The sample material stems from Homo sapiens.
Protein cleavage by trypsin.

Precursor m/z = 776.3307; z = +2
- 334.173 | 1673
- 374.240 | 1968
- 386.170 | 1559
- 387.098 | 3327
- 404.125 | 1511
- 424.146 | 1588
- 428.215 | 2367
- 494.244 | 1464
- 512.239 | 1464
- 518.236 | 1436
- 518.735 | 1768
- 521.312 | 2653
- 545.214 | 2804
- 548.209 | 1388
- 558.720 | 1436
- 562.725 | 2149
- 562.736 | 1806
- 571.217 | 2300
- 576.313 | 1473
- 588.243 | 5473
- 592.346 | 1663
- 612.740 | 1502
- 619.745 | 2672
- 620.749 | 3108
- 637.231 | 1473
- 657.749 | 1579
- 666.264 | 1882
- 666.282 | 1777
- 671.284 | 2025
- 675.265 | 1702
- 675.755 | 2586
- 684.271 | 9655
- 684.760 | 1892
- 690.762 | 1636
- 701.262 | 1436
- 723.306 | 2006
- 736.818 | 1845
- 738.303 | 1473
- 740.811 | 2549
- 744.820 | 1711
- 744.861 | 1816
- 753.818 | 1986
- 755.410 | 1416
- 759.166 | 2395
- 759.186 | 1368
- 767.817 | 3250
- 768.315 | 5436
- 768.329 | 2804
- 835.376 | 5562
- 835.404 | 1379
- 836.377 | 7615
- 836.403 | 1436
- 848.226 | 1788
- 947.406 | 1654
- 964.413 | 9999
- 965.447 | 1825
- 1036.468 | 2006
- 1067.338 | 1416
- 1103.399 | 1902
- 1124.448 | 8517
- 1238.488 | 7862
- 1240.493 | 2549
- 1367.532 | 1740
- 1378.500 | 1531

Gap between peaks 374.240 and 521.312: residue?
Observed difference: 147.072. Matching residue: phenylalanine (F). Residue mass: 147.068.

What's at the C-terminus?
Lysine, symbol K.

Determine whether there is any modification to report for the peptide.
Yes; carbamidomethylation on C5 and phosphorylation on Y7.

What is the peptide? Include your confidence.
1. AIENC[+57.0215]EY[+79.9663]AFNLK (almost certain, 99%)

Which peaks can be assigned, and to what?
964.413 (y7), 684.271 (y10²⁺), 1124.448 (y8), 1238.488 (y9), 835.376 (y6), 588.243 (b5), 768.315 (parent-NH3²⁺+i), 767.817 (parent-NH3²⁺), 619.745 (y9²⁺), 521.312 (y4), 675.755 (y10-NH3²⁺), 740.811 (y11²⁺), 428.215 (b4), 571.217 (b5-NH3), 562.725 (y8²⁺), 374.240 (y3), 1367.532 (y10), 675.265 (y10-H2O²⁺), 592.346 (y5), 404.125 (internal ENC[+57.0215])

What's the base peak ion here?
m/z 964.413 is due to y7, that is, the last 7 residues (EYAFNLK), charge 1+.

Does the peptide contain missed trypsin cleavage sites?
No.

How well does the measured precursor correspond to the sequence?
-0.5 ppm, based on a calculated m/z of 776.3311.

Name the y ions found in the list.
y3, y4, y5, y6, y7, y8, y9, y10 and y11.